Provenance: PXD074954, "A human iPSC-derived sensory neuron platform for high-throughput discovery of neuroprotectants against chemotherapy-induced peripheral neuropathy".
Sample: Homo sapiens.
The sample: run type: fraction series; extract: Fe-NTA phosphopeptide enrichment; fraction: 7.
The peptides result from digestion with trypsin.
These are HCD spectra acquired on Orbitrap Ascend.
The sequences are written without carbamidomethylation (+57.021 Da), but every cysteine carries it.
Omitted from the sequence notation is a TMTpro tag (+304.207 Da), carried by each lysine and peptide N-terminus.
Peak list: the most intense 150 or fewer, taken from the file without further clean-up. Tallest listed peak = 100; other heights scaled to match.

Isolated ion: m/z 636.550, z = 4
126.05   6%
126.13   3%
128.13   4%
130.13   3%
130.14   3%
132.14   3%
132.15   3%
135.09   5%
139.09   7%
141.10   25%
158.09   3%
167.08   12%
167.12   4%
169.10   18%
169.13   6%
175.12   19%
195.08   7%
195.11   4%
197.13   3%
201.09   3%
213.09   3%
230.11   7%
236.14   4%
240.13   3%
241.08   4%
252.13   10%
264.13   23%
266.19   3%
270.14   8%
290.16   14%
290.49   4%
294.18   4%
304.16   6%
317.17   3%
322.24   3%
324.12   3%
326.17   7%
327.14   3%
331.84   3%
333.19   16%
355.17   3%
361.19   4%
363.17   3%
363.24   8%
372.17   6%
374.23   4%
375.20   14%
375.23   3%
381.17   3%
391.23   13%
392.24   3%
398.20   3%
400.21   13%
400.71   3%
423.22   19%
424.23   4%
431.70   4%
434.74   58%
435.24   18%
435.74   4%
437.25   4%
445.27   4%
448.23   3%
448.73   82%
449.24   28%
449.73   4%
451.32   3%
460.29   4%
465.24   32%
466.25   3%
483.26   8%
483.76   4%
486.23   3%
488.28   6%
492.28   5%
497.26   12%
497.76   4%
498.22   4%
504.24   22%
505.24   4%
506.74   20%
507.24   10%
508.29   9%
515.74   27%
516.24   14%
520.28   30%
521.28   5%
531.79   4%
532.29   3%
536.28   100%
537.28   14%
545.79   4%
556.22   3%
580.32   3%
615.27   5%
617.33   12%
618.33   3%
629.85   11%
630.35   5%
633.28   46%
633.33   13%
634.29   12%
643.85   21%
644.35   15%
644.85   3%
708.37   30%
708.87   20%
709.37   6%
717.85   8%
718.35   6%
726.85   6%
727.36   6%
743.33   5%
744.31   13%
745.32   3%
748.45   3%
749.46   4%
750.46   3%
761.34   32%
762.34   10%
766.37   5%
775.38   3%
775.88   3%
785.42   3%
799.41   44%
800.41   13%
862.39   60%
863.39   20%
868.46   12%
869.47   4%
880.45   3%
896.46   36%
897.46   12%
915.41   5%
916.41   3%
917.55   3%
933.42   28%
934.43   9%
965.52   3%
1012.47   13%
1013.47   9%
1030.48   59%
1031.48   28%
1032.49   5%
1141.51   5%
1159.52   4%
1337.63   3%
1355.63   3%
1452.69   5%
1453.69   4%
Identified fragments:
m/z 126.13: reporter ion
m/z 128.13: reporter ion
m/z 130.13: reporter ion
m/z 130.14: reporter ion
m/z 132.14: reporter ion
m/z 132.15: reporter ion
m/z 141.10: internal-AP-CO
m/z 158.09: y1-NH3
m/z 167.12: internal-PP-CO
m/z 169.10: internal-AP
m/z 169.13: internal-PV-CO
m/z 175.12: y1
m/z 195.11: internal-PP
m/z 197.13: internal-PV
m/z 201.09: internal-EA
m/z 230.11: internal-TQ
m/z 252.13: internal-PAT-H2O
m/z 270.14: internal-PAT
m/z 294.18: internal-PPV
m/z 304.16: y2
m/z 326.17: internal-PVE
m/z 372.17: y6-H2O(2+)
m/z 375.20: y3
m/z 381.17: y6(2+)
m/z 391.23: internal-PPPV
m/z 392.24: internal-PPPV 13C
m/z 398.20: internal-PATQ
m/z 423.22: internal-PPVE
m/z 424.23: internal-PPVE 13C
m/z 431.70: y7(2+)
m/z 437.25: a1
m/z 465.24: b1
m/z 466.25: b1 13C
m/z 486.23: y4-H2O
m/z 488.28: internal-PPPPV
m/z 504.24: y4
m/z 505.24: y4 13C
m/z 506.74: y9-H2O(2+)
m/z 507.24: y9-H2O(2+) 13C
m/z 508.29: a2
m/z 515.74: y9(2+)
m/z 516.24: y9(2+) 13C
m/z 520.28: internal-PPPVE
m/z 521.28: internal-PPPVE 13C
m/z 536.28: b2
m/z 537.28: b2 13C
m/z 556.22: internal-PPS[Phospho]PP
m/z 615.27: y5-H2O
m/z 617.33: internal-PPPPVE
m/z 618.33: internal-PPPPVE 13C
m/z 633.28: y5
m/z 633.33: b3
m/z 634.29: y5 13C
m/z 717.85: y13-H2O(2+)
m/z 718.35: y13-H2O(2+) 13C
m/z 726.85: y13(2+)
m/z 727.36: y13(2+) 13C
m/z 743.33: y6-H2O
m/z 744.31: y6-NH3
m/z 745.32: y6-NH3 13C
m/z 761.34: y6
m/z 762.34: y6 13C
m/z 766.37: y14-H2O(2+)
m/z 775.38: y14(2+)
m/z 775.88: y14(2+) 13C
m/z 799.41: b5-H3PO4
m/z 800.41: b5-H3PO4 13C
m/z 862.39: y7
m/z 863.39: y7 13C
m/z 896.46: b6-H3PO4
m/z 897.46: b6-H3PO4 13C
m/z 915.41: y8-H2O
m/z 916.41: y8-H2O 13C
m/z 933.42: y8
m/z 934.43: y8 13C
m/z 1012.47: y9-H2O
m/z 1013.47: y9-H2O 13C
m/z 1030.48: y9
m/z 1031.48: y9 13C
m/z 1032.49: y9 13C2
m/z 1141.51: y10-H2O
m/z 1159.52: y10
m/z 1337.63: y12-H2O
m/z 1355.63: y12
m/z 1452.69: y13
m/z 1453.69: y13 13C
Proposed sequence: CAPPS[Phospho]PPPPVEPATQEEAER
Certainty: 0.99
Mods: phosphorylation on S5
Theoretical neutral mass: 2542.1736 Da
Intensity explained: 65%
From protein: Centriole, cilia and spindle-associated protein (CCSAP, Q6IQ19)
Organism: Homo sapiens
Neutral mass: 2542.171 Da
Order not shown by the fragments: P4-P6, P9-V10